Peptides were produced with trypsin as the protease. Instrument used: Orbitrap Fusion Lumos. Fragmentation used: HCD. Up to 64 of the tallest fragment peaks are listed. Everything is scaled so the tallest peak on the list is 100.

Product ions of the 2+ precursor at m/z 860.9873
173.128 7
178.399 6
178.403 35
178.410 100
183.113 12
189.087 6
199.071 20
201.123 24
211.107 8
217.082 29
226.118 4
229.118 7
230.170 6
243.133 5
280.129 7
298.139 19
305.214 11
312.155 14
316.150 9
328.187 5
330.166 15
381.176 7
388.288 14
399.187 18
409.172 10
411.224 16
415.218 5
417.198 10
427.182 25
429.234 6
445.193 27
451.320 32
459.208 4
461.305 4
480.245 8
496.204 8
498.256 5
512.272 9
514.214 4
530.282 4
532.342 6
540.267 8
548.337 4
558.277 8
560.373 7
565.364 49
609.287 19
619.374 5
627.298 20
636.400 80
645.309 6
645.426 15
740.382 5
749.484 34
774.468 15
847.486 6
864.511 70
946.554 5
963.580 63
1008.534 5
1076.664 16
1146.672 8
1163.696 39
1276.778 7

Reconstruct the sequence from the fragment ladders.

The precursor's neutral mass is 1719.960 Da, given m/z 860.9873 and charge 2+.

y ions, from the C-terminus, starting at water plus a proton (19.018):
y1 451.320: +432.302 = K(+304.21)
y2 565.364: +114.044 = N
y3 636.400: +71.036 = A
y4 749.484: +113.084 = L/I
y5 864.511: +115.027 = D
y6 963.580: +99.069 = V
y7 1076.664: +113.084 = L/I
y8 1163.696: +87.032 = S
y9 1276.778: +113.082 = L/I
Intact peptide (MH+) less the final y ion: 444.19 = residues not identified by this step

b series, N-terminal end first, starting from the mass of a proton (1.007):
b2 229.118: +228.111 = a gap that may be D + L/I, or E + V, or M + P (this step gives no order)
b3 316.150: +87.032 = S
b4 445.193: +129.043 = E
b5 558.277: +113.084 = L/I
b6 645.309: +87.032 = S

Combined: <228.111>SELSLVDLANK(+304.21). These steps give only the mass of each gap. Mass does not tell L from I, so L stands for either.

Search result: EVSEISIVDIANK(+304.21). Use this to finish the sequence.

Gap 228.111 -> EV (228.111)
The peptide's calculated mass is 1719.958 Da.

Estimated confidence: 99%
Peak annotations: 189.087: internal SE-CO, 199.071: internal SE-H2O, 201.123: a2, 211.107: b2-H2O, 217.082: internal SE, 229.118: b2, 243.133: internal EI, 298.139: b3-H2O, 305.214: cleaved tag, 312.155: internal SEI-H2O, 316.150: b3, 328.187: internal IVD, 330.166: internal SEI, 415.218: internal SIVD, 417.198: a4, 427.182: b4-H2O, 429.234: internal VSEI, 445.193: b4, 451.320: y1, 530.282: a5, 540.267: b5-H2O, 548.337: y2-NH3, 558.277: b5, 565.364: y2, 619.374: y3-NH3, 627.298: b6-H2O, 636.400: y3, 645.309: b6, 740.382: b7-H2O, 749.484: y4, 847.486: y5-NH3, 864.511: y5, 946.554: y6-NH3, 963.580: y6, 1076.664: y7, 1146.672: y8-NH3, 1163.696: y8, 1276.778: y9